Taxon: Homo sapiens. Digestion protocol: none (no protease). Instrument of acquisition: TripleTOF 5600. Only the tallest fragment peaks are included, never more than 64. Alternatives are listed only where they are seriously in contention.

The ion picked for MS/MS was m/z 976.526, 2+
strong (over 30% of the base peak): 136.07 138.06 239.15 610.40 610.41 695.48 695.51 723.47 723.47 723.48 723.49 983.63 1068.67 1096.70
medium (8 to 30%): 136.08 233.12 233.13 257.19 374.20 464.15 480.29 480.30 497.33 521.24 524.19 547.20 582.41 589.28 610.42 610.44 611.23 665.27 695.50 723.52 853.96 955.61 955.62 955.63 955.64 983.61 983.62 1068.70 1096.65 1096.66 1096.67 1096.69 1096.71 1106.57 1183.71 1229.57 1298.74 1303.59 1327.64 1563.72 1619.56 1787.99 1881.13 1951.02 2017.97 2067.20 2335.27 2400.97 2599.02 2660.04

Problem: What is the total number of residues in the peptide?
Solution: Peptide length = 16 residues.

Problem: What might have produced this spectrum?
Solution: IRNLILPYISDM[+15.9949]NFVQ
Reliability: confident, 99%
Next best: n/a

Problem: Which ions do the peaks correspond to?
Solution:
y10	1229.57
b4	497.33
b5	610.41
b6	723.48
b8	983.61
b9	1096.69
b10	1183.71
b11	1298.74
b14++	853.96
b4-NH3	480.30
b15-H2O	1787.99
a5	582.41
a6	695.50
a8	955.61
a9	1068.70
internal SDM[+15.9949]N	464.15
internal DM[+15.9949]NF	524.19
Imm-Y	136.07